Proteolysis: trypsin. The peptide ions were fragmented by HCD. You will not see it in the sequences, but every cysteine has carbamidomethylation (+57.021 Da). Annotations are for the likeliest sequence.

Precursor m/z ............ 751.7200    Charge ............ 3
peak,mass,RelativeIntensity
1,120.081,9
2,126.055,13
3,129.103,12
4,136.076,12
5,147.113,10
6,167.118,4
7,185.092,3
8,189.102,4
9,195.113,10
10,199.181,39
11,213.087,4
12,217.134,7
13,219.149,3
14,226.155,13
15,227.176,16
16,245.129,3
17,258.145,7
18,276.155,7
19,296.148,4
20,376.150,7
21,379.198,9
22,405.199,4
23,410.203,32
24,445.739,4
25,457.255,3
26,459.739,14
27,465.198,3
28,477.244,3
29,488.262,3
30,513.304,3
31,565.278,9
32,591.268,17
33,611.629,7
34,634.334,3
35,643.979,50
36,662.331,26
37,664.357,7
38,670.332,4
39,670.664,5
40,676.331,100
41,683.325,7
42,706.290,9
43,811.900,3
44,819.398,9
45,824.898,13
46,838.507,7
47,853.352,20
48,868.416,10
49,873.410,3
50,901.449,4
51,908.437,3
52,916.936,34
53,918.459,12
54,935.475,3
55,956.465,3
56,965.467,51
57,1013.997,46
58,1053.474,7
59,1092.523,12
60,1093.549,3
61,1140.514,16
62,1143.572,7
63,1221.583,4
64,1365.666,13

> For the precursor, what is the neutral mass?
2252.138 Da, obtained as 3 × (m/z − 1.00728).

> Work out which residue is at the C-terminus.
Lysine (K).

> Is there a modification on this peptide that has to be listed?
No modifications to list.

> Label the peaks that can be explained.
147.113,y1 +K
276.155,y2 +E
405.199,y3 +E
591.268,y5 +AD
706.290,y6 +D
853.352,y7 +F
1053.474,y9 +SI
1140.514,y10 +S
1365.666,y12 +PK
683.325,y12²⁺
824.898,y14²⁺ +PW
868.416,y15²⁺ +S
916.936,y16²⁺ +P
965.467,y17²⁺ +P
643.979,y17³⁺
1013.997,y18²⁺ +P
676.331,y18³⁺
227.176,b2 +IL
129.103,y1-H2O
258.145,y2-H2O
908.437,y16-NH3²⁺
956.465,y17-H2O²⁺
199.181,a2
167.118,int(PP-CO)
185.092,int(PS)
195.113,int(PP)
226.155,int(PK)
379.198,int(PPPS)
513.304,int(PKSSI)
565.278,int(PPSPW)
662.331,int(PPPSPW)
120.081,immonium F

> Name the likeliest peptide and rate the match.
ILPPPSPWPKSSIFDADEEK
ID confidence: 99%